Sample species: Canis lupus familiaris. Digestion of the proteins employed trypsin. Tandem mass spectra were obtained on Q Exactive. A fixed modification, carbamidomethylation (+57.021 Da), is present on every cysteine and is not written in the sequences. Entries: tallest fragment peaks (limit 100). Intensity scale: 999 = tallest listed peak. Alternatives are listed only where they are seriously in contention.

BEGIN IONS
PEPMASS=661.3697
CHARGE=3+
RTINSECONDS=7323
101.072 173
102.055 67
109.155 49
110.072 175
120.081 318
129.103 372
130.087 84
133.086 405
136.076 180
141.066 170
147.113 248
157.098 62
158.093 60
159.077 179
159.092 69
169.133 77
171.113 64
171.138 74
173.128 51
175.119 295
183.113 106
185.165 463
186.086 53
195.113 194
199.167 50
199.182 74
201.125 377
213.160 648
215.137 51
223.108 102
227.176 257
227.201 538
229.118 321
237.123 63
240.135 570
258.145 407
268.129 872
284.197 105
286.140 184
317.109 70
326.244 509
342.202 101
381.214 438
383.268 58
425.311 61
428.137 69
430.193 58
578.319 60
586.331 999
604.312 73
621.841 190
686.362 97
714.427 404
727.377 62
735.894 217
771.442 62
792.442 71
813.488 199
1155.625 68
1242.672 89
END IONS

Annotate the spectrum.
ion	m/z
a1	102.055
y1-17	158.093
y1	175.119
a2	201.125
b2	229.118
internal GSL-18	240.135
internal GSL	258.145
internal GDL	286.140
internal SGGD	317.109
internal LVE	342.202
b3-18	381.214
y12(2+)	578.319
y6	586.331
y13(2+)	621.841
y14(2+)	686.362
y7	714.427
y15-17(2+)	727.377
y15(2+)	735.894
y16(2+)	792.442
y8	813.488
y12	1155.625
y13	1242.672

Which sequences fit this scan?
  EVK[Acetyl]LVESGGDLVKPGGSLR	probable

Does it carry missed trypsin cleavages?
It has none.

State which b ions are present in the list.
b2.

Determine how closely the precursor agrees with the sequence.
+1.4 ppm, based on a calculated m/z of 661.3687.